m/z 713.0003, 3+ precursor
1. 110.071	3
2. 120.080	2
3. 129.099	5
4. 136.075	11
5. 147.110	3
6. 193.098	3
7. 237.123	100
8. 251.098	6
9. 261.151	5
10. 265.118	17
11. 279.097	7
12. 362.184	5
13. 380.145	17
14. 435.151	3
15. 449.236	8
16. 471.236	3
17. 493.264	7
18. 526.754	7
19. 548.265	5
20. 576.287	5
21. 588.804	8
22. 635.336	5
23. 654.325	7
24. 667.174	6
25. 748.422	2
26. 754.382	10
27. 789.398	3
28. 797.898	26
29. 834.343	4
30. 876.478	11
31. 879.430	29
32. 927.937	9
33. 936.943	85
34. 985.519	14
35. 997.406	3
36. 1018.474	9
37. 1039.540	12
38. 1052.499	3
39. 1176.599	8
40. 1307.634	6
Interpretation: TYDYSSIMHYGALSVSTNK (prob. 99%)
Modifications: none; Molecular formula: C94H141N23O32S; Cleavages seen: 12 of 18; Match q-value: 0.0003; From protein: Metalloendopeptidase (HPBE_LOCUS16642, A0A183G4Z8); Measured neutral mass: 2135.979 Da; Stretches of unproven order: S6-I7, G11-A12, S14-V15, S16-K19
Marked peaks: 237.12 is a2; 936.94 is y17(2+); 879.43 is y16(2+); 797.90 is y15(2+); 265.12 is b2; 380.15 is b3; 1039.54 is y10; 136.08 is immonium Y; 876.48 is y9; 754.38 is y14(2+); 1018.47 is y18(2+); 927.94 is y17-H2O(2+); 1176.60 is y11; 449.24 is y4; 588.80 is y11(2+); 279.10 is internal YD; 654.33 is y12(2+); 1307.63 is y12; 635.34 is y6; 110.07 is immonium H; 748.42 is y7

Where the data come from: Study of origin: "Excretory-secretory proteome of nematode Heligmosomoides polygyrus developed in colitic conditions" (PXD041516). Origin (species): Heligmosomoides polygyrus bakeri. Recorded for this sample: material: excretory-secretory products; time: L4 stage (6 days post infection). Digestion was done with trypsin. Data were collected on LTQ Orbitrap Elite.